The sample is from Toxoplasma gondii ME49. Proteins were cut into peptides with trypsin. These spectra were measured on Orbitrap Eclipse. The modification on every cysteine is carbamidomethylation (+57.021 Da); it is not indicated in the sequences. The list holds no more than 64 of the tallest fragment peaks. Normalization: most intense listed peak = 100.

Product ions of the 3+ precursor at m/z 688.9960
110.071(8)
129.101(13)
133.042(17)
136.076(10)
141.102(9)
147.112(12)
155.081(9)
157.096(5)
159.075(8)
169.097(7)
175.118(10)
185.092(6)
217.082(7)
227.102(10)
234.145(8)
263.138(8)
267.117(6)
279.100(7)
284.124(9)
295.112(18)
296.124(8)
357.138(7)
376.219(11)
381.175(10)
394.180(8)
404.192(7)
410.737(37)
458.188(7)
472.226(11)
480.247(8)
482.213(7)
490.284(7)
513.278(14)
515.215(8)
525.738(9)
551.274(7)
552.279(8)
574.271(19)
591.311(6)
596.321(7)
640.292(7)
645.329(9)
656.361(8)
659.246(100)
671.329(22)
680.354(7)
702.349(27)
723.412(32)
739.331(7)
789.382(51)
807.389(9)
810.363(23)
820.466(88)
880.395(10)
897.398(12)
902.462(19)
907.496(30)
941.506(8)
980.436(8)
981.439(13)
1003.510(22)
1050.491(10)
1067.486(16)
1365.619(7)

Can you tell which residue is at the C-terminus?
Lysine (K).

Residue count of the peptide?
Length: 21 residues.

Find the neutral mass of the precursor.
Take the m/z, subtract 1.00728, multiply what remains by 3, and you get 2063.966 Da.

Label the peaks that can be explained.
mz,ion
820.466,y8
410.737,y8(2+)
723.412,y7
907.496,y9
810.363,b9
133.042,immonium C(cam)
513.278,y5
129.101,y1-18
147.112,y1
897.398,b10
376.219,y4
1050.491,y10-17
381.175,PGPE internal
284.124,GPE internal
807.389,y16(2+)
141.102,a2
480.247,PGPEV internal
980.436,b11-18
234.145,y2
110.071,immonium H
169.097,b2
551.274,b6

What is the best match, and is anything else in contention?
APGPEVSGDSTCSPPLHAASK (secure, 99%)

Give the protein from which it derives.
Bromodomain-containing protein (TGME49_264640, S8GH82), residues 15 to 35.

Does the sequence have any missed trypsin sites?
No, none.

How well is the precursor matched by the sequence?
Theory gives m/z 688.9933; the error is then +3.8 ppm.

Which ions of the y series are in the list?
y1, y2, y4, y5, y7, y8, y9 and y16.